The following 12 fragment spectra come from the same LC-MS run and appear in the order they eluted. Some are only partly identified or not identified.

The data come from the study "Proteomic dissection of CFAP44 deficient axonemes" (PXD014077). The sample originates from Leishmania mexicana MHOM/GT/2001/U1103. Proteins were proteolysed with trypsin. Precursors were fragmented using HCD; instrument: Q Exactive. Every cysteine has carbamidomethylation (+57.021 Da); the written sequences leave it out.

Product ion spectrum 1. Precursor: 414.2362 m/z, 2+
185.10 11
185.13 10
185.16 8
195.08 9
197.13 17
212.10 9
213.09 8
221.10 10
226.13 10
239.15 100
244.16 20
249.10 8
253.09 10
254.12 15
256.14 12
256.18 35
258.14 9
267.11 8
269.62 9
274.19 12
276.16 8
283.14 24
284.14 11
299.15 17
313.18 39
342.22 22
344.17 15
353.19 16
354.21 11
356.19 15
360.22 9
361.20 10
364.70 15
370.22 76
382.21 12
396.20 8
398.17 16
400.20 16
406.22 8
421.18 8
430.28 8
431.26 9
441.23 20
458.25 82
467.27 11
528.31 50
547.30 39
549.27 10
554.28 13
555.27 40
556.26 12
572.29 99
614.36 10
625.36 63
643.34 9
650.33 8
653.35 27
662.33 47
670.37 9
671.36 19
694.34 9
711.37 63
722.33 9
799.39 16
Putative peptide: AIDPANVK, probability 0.90
Calculated monoisotopic mass: 826.4549 Da
Precursor mass error: +3.6 ppm
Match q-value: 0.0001
Measured neutral mass: 826.458 Da
Fragment ions:
mz,ion
360.22,y3+
431.26,y4+
528.31,y5+
643.34,y6+
185.13,b2+
256.14,y5-NH3++

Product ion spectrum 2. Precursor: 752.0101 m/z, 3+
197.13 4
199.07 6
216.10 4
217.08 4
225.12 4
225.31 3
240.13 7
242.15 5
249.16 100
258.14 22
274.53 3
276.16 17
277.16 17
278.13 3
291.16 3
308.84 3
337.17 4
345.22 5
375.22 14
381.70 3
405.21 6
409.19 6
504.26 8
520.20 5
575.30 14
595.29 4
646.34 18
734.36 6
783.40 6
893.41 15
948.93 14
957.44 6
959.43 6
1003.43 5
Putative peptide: YLQSEM(+15.99)ESMRAEHAAEVEK, probability 0.50; alternatively YLQSEMESM(+15.99)RAEHAAEVEK, probability 0.40
Measured neutral mass: 2253.008 Da
Fragment ions (first sequence):
mz,ion
276.16,y2+
375.22,y3+
504.26,y4+
575.30,y5+
646.34,y6+
783.40,y7+
277.16,b2+
405.21,b3+
258.14,y2-H2O+
249.16,a2+
199.07,internal-SE-H2O
216.10,internal-QS
217.08,internal-SE
242.15,internal-LQ
409.19,internal-AEHA

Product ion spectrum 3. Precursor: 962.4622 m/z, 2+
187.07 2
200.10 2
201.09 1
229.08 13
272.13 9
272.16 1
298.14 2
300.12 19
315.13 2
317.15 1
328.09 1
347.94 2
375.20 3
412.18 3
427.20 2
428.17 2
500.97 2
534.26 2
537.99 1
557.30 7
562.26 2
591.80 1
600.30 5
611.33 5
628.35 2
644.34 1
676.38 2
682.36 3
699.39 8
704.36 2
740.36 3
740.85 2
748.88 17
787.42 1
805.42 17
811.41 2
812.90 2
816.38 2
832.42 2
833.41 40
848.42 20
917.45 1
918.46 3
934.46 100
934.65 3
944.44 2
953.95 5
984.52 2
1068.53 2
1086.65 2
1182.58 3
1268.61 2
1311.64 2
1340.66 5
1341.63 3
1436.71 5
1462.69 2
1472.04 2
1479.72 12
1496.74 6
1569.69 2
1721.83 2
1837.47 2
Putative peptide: (+42.01)-ADAQPAENTGVEAPRAER, probability 0.90
Calculated monoisotopic mass: 1922.9082 Da
Precursor mass error: +0.8 ppm
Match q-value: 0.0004
Measured neutral mass: 1922.910 Da
Fragment ions:
mz,ion
375.20,y3+
628.35,y5+
699.39,y6+
984.52,y9+
600.30,y11++
1496.74,y14+
748.88,y14++
812.90,y15++
848.42,y16++
229.08,b2+
300.12,b3+
428.17,b4+
611.33,y5-NH3+
682.36,y6-NH3+
811.41,y7-NH3+
1068.53,y10-NH3+
1182.58,y11-NH3+
591.80,y11-NH3++
1311.64,y12-NH3+
1479.72,y14-NH3+
740.36,y14-NH3++
201.09,a2+
272.13,a3+
953.95,prec-NH3++
298.14,internal-PAE
315.13,internal-DAQ
412.18,internal-DAQP

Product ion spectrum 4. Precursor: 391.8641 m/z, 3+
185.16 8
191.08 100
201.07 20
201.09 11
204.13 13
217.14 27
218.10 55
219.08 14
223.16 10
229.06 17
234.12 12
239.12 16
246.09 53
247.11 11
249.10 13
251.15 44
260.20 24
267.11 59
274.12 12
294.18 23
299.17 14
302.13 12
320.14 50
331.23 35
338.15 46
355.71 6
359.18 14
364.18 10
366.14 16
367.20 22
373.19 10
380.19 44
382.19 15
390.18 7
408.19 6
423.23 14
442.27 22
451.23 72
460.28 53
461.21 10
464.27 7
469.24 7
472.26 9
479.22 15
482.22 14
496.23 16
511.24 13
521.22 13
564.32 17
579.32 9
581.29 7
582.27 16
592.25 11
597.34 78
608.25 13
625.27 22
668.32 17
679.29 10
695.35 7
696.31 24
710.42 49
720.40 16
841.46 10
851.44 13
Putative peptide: SMNMLHEALK, probability 0.99
Calculated monoisotopic mass: 1172.5682 Da
Precursor mass error: +1.9 ppm
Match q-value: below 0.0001
Measured neutral mass: 1172.570 Da
Fragment ions:
mz,ion
260.20,y2+
331.23,y3+
460.28,y4+
597.34,y5+
299.17,y5++
710.42,y6+
355.71,y6++
841.46,y7+
219.08,b2+
442.27,y4-H2O+
579.32,y5-H2O+
201.07,b2-H2O+
191.08,a2+
320.14,internal-HEA-H2O
338.15,internal-HEA
359.18,internal-NML
380.19,internal-LHE
382.19,internal-MLH
451.23,internal-LHEA
496.23,internal-NMLH
511.24,internal-MLHE

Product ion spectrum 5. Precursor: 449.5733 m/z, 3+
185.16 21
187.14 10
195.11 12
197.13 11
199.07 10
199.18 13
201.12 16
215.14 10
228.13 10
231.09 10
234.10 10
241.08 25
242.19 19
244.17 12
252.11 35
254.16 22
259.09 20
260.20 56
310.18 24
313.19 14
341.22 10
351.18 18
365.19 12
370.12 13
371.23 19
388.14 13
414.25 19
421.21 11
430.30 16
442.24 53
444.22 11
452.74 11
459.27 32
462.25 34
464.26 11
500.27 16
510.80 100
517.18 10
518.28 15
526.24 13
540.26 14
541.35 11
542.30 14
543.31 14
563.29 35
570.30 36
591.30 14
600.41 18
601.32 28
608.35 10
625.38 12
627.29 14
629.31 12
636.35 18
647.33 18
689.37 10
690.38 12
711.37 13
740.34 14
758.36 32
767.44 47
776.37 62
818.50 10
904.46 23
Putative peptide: ESLLKEEEELK, probability 0.99
Calculated monoisotopic mass: 1345.6977 Da
Precursor mass error: +0.3 ppm
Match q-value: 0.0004
Measured neutral mass: 1345.698 Da
Fragment ions:
mz,ion
260.20,y2+
518.28,y4+
647.33,y5+
776.37,y6+
904.46,y7+
452.74,y7++
242.19,y2-H2O+
371.23,y3-H2O+
500.27,y4-H2O+
629.31,y5-H2O+
758.36,y6-H2O+
444.22,y7-NH3++
199.07,b2-H2O+
370.12,internal-EEE-H2O
388.14,internal-EEE
517.18,internal-EEEE

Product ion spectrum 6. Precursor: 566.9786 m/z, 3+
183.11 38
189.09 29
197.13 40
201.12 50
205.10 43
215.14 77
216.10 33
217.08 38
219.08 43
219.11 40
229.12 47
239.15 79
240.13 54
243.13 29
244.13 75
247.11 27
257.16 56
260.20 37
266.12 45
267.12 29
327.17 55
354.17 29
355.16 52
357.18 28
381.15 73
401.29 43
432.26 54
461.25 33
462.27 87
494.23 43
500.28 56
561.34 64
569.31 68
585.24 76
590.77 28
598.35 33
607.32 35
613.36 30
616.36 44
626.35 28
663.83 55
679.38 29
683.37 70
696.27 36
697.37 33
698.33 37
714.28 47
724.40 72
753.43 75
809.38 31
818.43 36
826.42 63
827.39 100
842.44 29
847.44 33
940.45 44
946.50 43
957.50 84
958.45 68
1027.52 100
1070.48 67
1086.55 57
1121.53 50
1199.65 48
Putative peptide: KQSGVLEGFHQDLIK, probability 0.99
Calculated monoisotopic mass: 1697.9101 Da
Precursor mass error: +2.3 ppm
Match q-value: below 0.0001
Measured neutral mass: 1697.914 Da
Fragment ions:
mz,ion
260.20,y2+
616.36,y5+
753.43,y6+
1086.55,y9+
1199.65,y10+
257.16,b2+
500.28,b5+
613.36,b6+
946.50,b9+
663.83,b12++
598.35,y5-H2O+
239.15,b2-H2O+
240.13,b2-NH3+
327.17,b3-NH3+
724.40,b7-H2O+
244.13,internal-SGV
357.18,internal-QDL
381.15,internal-HQD
494.23,internal-HQDL
Likely also present: LDMSEYMEQHSVAR (3+), giving b2+ 229.12, y4+ 432.26, y5+ 569.31, y6+ 697.37, y7+ 826.42

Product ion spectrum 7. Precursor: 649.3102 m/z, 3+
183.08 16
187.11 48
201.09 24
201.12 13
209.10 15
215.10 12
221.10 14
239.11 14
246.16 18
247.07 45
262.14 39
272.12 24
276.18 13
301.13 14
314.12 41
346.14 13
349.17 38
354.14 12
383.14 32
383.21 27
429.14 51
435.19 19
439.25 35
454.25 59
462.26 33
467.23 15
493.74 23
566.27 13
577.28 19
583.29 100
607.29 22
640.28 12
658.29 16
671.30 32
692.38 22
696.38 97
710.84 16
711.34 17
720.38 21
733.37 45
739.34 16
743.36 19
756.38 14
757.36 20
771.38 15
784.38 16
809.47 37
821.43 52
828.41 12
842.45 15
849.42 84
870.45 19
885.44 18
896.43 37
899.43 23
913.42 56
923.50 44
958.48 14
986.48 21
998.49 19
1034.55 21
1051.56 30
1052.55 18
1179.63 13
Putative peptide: RFYM(+15.99)GLEHYGVDLSDK, probability 0.99
Calculated monoisotopic mass: 1944.9040 Da
Precursor mass error: +2.4 ppm
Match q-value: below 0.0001
Measured neutral mass: 1944.909 Da
Fragment ions:
mz,ion
262.14,y2+
349.17,y3+
462.26,y4+
577.28,y5+
733.37,y7+
896.43,y8+
467.23,b3+
671.30,b5+
784.38,b6+
913.42,b7+
607.29,b5-CH4SO+
720.38,b6-CH4SO+
849.42,b7-CH4SO+
986.48,b8-CH4SO+
276.18,a2+
439.25,a3+
756.38,a6+
272.12,internal-GVD
435.19,internal-YGVD
Likely also present: EAMDVVADRNNSLQQNLIEAHAR (4+), giving b2+ 201.09, y2+ 246.16, y3+ 383.21, y4+ 454.25, y5+ 583.29, y6+ 696.38, y8+ 923.50, y9+ 1051.56

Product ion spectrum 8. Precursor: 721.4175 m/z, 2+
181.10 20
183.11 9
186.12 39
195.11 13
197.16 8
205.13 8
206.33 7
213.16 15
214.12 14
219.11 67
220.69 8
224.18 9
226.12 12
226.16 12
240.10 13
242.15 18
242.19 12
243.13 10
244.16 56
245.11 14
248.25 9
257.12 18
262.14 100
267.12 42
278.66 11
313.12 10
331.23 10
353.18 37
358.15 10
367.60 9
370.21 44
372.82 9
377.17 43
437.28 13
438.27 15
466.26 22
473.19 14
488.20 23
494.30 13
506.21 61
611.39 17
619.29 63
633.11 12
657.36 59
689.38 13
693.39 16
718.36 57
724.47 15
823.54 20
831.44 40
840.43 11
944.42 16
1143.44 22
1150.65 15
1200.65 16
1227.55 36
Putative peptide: KLQQLIVIEDDK, probability 0.99
Calculated monoisotopic mass: 1440.8188 Da
Precursor mass error: +1.1 ppm
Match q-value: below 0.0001
Measured neutral mass: 1440.820 Da
Fragment ions:
mz,ion
262.14,y2+
377.17,y3+
506.21,y4+
619.29,y5+
718.36,y6+
831.44,y7+
1200.65,y10+
242.19,b2+
611.39,b5+
724.47,b6+
823.54,b7+
245.11,y2-NH3+
488.20,y4-H2O+
224.18,b2-H2O+
370.21,internal-LQQ
473.19,internal-IEDD

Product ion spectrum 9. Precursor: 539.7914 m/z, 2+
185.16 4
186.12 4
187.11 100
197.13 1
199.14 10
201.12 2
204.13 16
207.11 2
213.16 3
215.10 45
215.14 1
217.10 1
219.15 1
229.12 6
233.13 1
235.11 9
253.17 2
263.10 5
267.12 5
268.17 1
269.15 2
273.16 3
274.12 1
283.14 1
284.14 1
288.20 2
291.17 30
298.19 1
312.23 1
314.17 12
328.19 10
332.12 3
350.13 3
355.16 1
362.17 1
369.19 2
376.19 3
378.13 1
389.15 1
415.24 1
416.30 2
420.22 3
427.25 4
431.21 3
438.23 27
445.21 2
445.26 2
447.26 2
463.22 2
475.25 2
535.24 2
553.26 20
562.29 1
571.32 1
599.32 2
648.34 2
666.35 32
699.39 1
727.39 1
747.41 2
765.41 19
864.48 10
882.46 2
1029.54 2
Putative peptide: DVVVLDFSGK, probability 0.99
Calculated monoisotopic mass: 1077.5706 Da
Precursor mass error: -2.2 ppm
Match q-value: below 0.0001
Measured neutral mass: 1077.568 Da
Fragment ions:
mz,ion
204.13,y2+
291.17,y3+
438.23,y4+
553.26,y5+
666.35,y6+
765.41,y7+
864.48,y8+
215.10,b2+
314.17,b3+
186.12,y2-H2O+
273.16,y3-H2O+
420.22,y4-H2O+
535.24,y5-H2O+
648.34,y6-H2O+
747.41,y7-H2O+
187.11,a2+
185.16,internal-VL-CO
199.14,internal-VV
201.12,internal-LD-CO
207.11,internal-FS-CO
213.16,internal-VL
217.10,internal-FS-H2O
229.12,internal-LD
235.11,internal-FS
263.10,internal-DF
312.23,internal-VVL
328.19,internal-VLD
332.12,internal-DFS-H2O
350.13,internal-DFS
376.19,internal-LDF
427.25,internal-VVLD
463.22,internal-LDFS
475.25,internal-VLDF

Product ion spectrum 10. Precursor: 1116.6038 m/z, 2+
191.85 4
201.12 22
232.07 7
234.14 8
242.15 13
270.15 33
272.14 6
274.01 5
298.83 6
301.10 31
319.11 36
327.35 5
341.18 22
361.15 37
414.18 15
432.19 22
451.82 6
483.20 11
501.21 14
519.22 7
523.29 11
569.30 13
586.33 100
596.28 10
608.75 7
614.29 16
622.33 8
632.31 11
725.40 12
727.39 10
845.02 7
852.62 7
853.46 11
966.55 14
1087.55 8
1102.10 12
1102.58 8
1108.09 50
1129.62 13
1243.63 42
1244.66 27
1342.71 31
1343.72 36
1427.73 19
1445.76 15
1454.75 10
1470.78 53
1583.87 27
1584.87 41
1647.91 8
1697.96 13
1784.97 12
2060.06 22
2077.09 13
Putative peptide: SLCASLLQVNYLQRPSINR, probability 0.90
Calculated monoisotopic mass: 2231.1845 Da
Precursor mass error: +3.8 ppm
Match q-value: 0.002
Measured neutral mass: 2231.193 Da
Fragment ions:
mz,ion
586.33,y5+
201.12,b2+
361.15,b3+
432.19,b4+
519.22,b5+
632.31,b6+
272.14,y2-NH3+
569.30,y5-NH3+
725.40,y6-NH3+
853.46,y7-NH3+
966.55,y8-NH3+
1129.62,y9-NH3+
622.33,y10-NH3++
1470.78,y12-NH3+
1583.87,y13-NH3+
414.18,b4-H2O+
501.21,b5-H2O+
1108.09,prec-NH3++
232.07,internal-CA
242.15,internal-LQ
301.10,internal-CAS-H2O
319.11,internal-CAS
1584.87,y13-NH3+ isotope

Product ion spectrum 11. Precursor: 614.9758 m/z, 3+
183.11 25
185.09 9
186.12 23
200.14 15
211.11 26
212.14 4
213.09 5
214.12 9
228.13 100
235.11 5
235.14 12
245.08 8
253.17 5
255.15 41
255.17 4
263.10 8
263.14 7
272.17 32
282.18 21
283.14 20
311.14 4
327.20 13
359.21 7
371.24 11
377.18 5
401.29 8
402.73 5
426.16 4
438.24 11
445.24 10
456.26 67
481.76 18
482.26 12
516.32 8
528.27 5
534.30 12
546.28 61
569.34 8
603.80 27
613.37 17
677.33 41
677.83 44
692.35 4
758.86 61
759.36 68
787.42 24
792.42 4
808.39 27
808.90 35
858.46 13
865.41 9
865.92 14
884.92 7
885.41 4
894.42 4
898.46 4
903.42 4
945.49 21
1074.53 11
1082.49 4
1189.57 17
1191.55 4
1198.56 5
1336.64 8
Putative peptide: INVYFDESAGGRYVPR, probability 0.99
Calculated monoisotopic mass: 1841.9060 Da
Precursor mass error: -0.3 ppm
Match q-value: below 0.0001
Measured neutral mass: 1841.906 Da
Fragment ions:
mz,ion
272.17,y2+
371.24,y3+
186.12,y3++
534.30,y4+
402.73,y7++
438.24,y8++
481.76,y9++
546.28,y10++
603.80,y11++
677.33,y12++
758.86,y13++
808.39,y14++
865.41,y15++
228.13,b2+
327.20,b3+
255.15,y2-NH3+
787.42,y7-NH3+
858.46,y8-NH3+
945.49,y9-NH3+
1074.53,y10-NH3+
1189.57,y11-NH3+
1336.64,y12-NH3+
211.11,b2-NH3+
200.14,a2+
214.12,internal-NV
235.11,internal-FD-CO
235.14,internal-VY-CO
245.08,internal-DE
263.10,internal-FD
263.14,internal-VY
283.14,internal-YF-CO
311.14,internal-YF
377.18,internal-NVY
426.16,internal-YFD
677.83,y12++ isotope
759.36,y13++ isotope
808.90,y14++ isotope
865.92,y15++ isotope

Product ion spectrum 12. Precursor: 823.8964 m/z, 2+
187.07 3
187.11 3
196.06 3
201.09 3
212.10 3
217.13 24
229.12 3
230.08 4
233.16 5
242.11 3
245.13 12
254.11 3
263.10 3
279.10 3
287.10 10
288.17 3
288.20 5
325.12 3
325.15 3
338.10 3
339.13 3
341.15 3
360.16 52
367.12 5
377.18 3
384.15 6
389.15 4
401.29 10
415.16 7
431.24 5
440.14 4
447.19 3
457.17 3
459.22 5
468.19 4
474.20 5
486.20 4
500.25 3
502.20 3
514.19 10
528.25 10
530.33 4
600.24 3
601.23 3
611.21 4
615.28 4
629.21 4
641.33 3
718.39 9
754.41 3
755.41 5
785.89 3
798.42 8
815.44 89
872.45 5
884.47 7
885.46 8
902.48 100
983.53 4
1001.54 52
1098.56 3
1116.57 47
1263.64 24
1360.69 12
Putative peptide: GDNPFDVSPGMELIR, probability 0.99
Calculated monoisotopic mass: 1645.7770 Da
Precursor mass error: +0.8 ppm
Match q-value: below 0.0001
Measured neutral mass: 1645.778 Da
Fragment ions:
mz,ion
288.20,y2+
401.29,y3+
530.33,y4+
718.39,y6+
815.44,y7+
902.48,y8+
1001.54,y9+
1116.57,y10+
1263.64,y11+
1360.69,y12+
287.10,b3+
384.15,b4+
798.42,y7-NH3+
884.47,y8-H2O+
885.46,y8-NH3+
983.53,y9-H2O+
1098.56,y10-H2O+
367.12,b4-NH3+
514.19,b5-NH3+
629.21,b6-NH3+
187.11,internal-VS
212.10,internal-NP
217.13,internal-PF-CO
230.08,internal-DN
242.11,internal-SPG
245.13,internal-PF
263.10,internal-FD
360.16,internal-PFD
415.16,internal-PGME
459.22,internal-PFDV
474.20,internal-DNPF
528.25,internal-PGMEL
641.33,internal-PGMELI